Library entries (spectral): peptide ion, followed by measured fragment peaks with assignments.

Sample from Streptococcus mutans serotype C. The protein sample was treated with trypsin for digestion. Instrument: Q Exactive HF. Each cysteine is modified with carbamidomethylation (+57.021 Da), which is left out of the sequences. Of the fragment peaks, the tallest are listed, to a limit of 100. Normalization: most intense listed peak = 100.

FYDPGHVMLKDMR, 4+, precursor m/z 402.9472
(119.050;3)
(120.081;100) (immonium F)
(129.103;34)
(130.087;2)
(136.076;57) (immonium Y)
(147.113;4)
(157.133;10)
(175.119;11) (y1)
(185.092;2)
(195.088;9) (internal GH)
(201.124;3)
(216.734;18)
(219.112;3)
(233.093;12)
(236.974;2)
(251.102;7) (internal YD-CO)
(261.628;2)
(279.097;3) (internal YD)
(283.143;13) (a2)
(292.140;10) (internal PGH)
(303.674;13)
(306.159;44) (y2)
(363.211;3)
(391.209;9) (internal PGHV)
(395.207;8) (y10+++)
(421.183;13) (y3)
(505.254;7)
(515.267;3) (y8++)
(522.252;3) (internal PGHVM)
(543.782;4) (y9++)
(549.283;7) (y4)
(592.306;7) (y10++)
(662.361;10) (y5)
(793.406;16) (y6)
(892.469;13) (y7)
(893.485;3)
Estimated probability: 0.99

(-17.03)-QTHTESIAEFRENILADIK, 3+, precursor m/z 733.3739
(171.112;5)
(173.128;6) (internal SI-CO)
(175.118;18)
(185.128;6) (internal IA)
(185.165;46)
(186.086;5)
(201.123;6) (internal SI)
(209.091;6)
(213.159;19)
(215.139;11)
(217.081;7) (internal ES)
(228.134;6) (internal NI)
(231.215;4)
(239.116;4) (internal TH)
(242.186;17) (y2-H2O)
(260.197;100) (y2)
(274.186;6)
(299.173;4)
(300.155;4) (internal LAD)
(303.662;28)
(322.150;21) (a3)
(332.135;6) (b3-H2O)
(343.158;5)
(350.145;51) (b3)
(375.224;11) (y3)
(405.185;11)
(423.199;14) (a4)
(424.193;4)
(429.234;4) (y4-NH3)
(433.183;7) (b4-H2O)
(446.264;13) (y4)
(451.194;37) (b4)
(458.306;11)
(528.302;4)
(562.223;14) (b5-H2O)
(580.237;23) (b5)
(586.363;18)
(609.845;13) (y10++)
(617.293;4)
(620.302;4)
(639.270;4) (a6)
(649.259;21) (b6-H2O)
(662.673;4)
(667.266;17) (b6)
(687.415;49)
(709.878;12) (y12++)
(716.349;11)
(727.367;5) (precursor-H2O+++)
(727.700;11) (precursor-NH3+++)
(730.370;4)
(754.435;4)
(754.835;11) (b13-H2O++)
(762.339;22) (b7-H2O)
(763.848;38) (b13++)
(766.419;4) (y13++)
(767.409;4)
(783.362;4)
(795.407;4)
(800.497;56)
(809.933;13) (y14++)
(811.389;5) (b14-H2O++)
(811.885;10) (b14-NH3++)
(812.412;5)
(820.389;27) (b14++)
(821.380;6)
(851.384;6) (b8)
(854.920;4)
(860.442;4)
(864.417;4)
(874.456;13) (y15++)
(874.973;7)
(876.931;6) (b15++)
(899.563;22)
(924.991;21) (y16++)
(932.434;12)
(959.495;25)
(960.962;19) (b17-H2O++)
(961.450;17) (b17-NH3++)
(969.974;19) (b17++)
(970.462;19)
(980.419;13) (b9)
(1000.619;28)
(1001.605;11)
(1071.639;12)
(1072.597;6)
(1088.529;12)
(1134.547;5)
(1144.567;13)
(1151.578;5)
(1159.569;38)
(1272.647;16)
(1273.669;12)
(1276.684;15)
(1291.643;5)
(1359.691;34)
(1360.676;23)
(1403.713;5)
(1488.718;25)
(1589.778;25)
(1590.761;16)
Estimated probability: 0.99